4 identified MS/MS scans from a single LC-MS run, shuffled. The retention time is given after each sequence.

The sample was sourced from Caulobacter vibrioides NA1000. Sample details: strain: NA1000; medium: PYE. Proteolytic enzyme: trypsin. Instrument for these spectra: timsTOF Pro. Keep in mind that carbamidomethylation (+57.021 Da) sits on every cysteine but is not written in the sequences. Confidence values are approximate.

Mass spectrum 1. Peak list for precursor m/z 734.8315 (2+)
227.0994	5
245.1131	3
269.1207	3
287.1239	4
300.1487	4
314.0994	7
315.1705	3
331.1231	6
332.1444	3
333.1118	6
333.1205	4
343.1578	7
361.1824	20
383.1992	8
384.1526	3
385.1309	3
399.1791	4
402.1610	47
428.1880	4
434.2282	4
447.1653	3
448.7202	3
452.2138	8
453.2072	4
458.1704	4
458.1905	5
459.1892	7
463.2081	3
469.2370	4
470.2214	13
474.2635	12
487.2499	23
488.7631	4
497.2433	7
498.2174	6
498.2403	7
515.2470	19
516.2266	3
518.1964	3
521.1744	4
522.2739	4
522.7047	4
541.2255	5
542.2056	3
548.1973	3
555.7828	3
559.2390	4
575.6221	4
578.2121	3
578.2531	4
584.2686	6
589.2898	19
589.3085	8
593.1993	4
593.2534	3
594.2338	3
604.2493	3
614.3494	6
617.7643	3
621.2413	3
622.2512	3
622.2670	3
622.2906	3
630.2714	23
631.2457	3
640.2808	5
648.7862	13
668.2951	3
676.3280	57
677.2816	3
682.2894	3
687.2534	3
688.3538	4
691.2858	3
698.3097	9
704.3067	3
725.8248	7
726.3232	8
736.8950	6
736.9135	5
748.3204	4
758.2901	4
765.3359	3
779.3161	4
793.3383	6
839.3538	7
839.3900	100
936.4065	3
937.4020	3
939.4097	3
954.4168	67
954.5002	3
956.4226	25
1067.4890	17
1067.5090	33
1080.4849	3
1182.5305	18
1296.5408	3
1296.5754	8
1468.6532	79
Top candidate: ATNDLDYSDIADR
Certainty: confident, 99%
Identified fragments:
* 361.1824 = y3 +ADR
* 474.2635 = y4 +I
* 589.2898 = y5 +D
* 676.3280 = y6 +S
* 839.3900 = y7 +Y
* 954.4168 = y8 +D
* 1067.5090 = y9 +L
* 1182.5305 = y10 +D
* 1296.5754 = y11 +N
* 648.7862 = y11++
* 402.1610 = b4
* 515.2470 = b5 +L
* 630.2714 = b6 +D
* 793.3383 = b7 +Y
* 936.4065 = y8-H2O
* 937.4020 = y8-NH3
* 640.2808 = y11-NH3++
* 269.1207 = b3-H2O
* 384.1526 = b4-H2O
* 385.1309 = b4-NH3
* 497.2433 = b5-H2O
* 498.2174 = b5-NH3
* 487.2499 = a5
* 725.8248 = parent-H2O++
* 726.3232 = parent-NH3++
* 1468.6532 = parent
* 331.1231 = int. TND
* 458.1905 = int. NDLD
RT (min): 28.0

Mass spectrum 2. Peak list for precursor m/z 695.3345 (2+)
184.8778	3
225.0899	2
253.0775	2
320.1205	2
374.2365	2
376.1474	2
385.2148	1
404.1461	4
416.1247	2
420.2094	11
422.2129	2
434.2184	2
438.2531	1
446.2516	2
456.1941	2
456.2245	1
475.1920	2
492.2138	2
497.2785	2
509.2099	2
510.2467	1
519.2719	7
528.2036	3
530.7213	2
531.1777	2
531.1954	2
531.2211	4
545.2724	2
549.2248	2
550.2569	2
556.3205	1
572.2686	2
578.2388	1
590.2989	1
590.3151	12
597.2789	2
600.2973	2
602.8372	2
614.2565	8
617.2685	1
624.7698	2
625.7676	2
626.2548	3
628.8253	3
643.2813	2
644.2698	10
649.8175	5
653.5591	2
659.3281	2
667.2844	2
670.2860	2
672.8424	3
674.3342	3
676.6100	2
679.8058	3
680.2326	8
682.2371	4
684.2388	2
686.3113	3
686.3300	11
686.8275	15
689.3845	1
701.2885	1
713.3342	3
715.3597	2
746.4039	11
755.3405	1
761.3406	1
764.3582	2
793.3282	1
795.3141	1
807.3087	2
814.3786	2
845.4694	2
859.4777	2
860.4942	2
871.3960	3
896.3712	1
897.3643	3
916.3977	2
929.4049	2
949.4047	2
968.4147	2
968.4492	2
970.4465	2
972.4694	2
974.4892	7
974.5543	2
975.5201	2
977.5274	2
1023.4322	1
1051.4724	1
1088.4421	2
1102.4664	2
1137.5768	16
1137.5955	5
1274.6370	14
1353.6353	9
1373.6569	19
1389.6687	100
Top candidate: N(+0.98)HYDIGVAVGTDK
Certainty: confident, 99%
Identified fragments:
* 420.2094 = y4
* 519.2719 = y5 +V
* 590.3151 = y6 +A
* 689.3845 = y7 +V
* 746.4039 = y8 +G
* 859.4777 = y9 +I
* 1137.5768 = y11 +YD
* 1274.6370 = y12 +H
* 531.1777 = b4
* 644.2698 = b5 +I
* 701.2885 = b6 +G
* 871.3960 = b8 +VA
* 628.8253 = y12-H2O++
* 626.2548 = b5-H2O
* 686.3300 = parent-H2O++
* 686.8275 = parent-NH3++
* 1389.6687 = parent
RT (min): 27.9

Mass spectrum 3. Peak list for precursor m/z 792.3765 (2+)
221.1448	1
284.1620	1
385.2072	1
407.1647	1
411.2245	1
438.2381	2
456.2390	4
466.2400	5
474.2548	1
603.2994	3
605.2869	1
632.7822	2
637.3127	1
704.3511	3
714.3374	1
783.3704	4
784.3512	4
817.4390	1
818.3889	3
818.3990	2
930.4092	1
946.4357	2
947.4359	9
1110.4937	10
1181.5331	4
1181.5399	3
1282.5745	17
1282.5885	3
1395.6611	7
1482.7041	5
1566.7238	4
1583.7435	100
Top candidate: TSITAYENTHGFSR
Certainty: confident, 99%
Identified fragments:
* 466.2400 = y4
* 603.2994 = y5 +H
* 704.3511 = y6 +T
* 818.3889 = y7 +N
* 947.4359 = y8 +E
* 1110.4937 = y9 +Y
* 1181.5331 = y10 +A
* 1282.5745 = y11 +T
* 1395.6611 = y12 +I
* 1482.7041 = y13 +S
* 474.2548 = b5
* 637.3127 = b6 +Y
* 930.4092 = y8-NH3
* 632.7822 = y11-H2O++
* 284.1620 = b3-H2O
* 385.2072 = b4-H2O
* 783.3704 = parent-H2O++
* 1583.7435 = parent
RT (min): 24.1

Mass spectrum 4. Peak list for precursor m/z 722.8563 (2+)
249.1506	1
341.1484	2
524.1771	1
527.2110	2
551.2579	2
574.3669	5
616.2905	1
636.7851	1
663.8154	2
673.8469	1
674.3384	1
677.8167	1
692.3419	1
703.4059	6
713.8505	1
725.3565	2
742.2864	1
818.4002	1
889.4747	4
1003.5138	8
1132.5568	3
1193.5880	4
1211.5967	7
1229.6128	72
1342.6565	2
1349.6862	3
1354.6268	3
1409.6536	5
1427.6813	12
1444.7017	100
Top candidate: TNPENADEGTIRK
Certainty: confident, 99%
Identified fragments:
* 574.3669 = y5
* 703.4059 = y6 +E
* 889.4747 = y8 +AD
* 1003.5138 = y9 +N
* 1132.5568 = y10 +E
* 1229.6128 = y11 +P
* 742.2864 = b7
* 1211.5967 = y11-H2O
* 663.8154 = y12-NH3++
* 713.8505 = parent-H2O++
* 1444.7017 = parent
* 527.2110 = int. PENAD
RT (min): 19.3